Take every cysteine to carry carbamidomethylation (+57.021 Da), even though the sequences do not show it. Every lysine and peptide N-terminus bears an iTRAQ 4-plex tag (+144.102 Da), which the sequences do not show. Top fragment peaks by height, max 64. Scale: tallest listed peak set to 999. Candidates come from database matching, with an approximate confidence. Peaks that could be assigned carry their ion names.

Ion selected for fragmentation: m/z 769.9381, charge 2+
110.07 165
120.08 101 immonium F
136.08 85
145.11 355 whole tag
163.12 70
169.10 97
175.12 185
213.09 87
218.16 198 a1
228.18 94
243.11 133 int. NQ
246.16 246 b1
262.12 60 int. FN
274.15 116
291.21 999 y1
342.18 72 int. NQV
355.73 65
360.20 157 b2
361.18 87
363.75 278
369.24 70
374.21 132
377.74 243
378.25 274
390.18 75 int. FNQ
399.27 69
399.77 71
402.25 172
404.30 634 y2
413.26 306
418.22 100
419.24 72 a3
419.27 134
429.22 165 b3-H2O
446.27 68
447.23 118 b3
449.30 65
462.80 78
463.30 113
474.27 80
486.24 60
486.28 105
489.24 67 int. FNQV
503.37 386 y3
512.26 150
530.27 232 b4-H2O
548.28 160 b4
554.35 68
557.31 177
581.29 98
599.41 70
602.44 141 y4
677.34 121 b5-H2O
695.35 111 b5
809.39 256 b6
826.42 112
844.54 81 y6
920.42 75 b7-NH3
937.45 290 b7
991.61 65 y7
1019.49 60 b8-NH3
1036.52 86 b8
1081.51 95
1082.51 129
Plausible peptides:
* TNSTFNQVVLK (very high)
Mods: only the fixed ones; Calculated monoisotopic mass: 1537.8708 Da; Matched intensity: 56%; Bond coverage: 10 of 10; Order taken from the database: none

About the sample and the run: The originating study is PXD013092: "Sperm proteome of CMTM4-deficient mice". The sample was taken from Mus musculus. Sample details: material: sperm; itraq mix: Cmtm4 knockout and wild type. Cleaved with trypsin. The mass spectrometer was Q Exactive.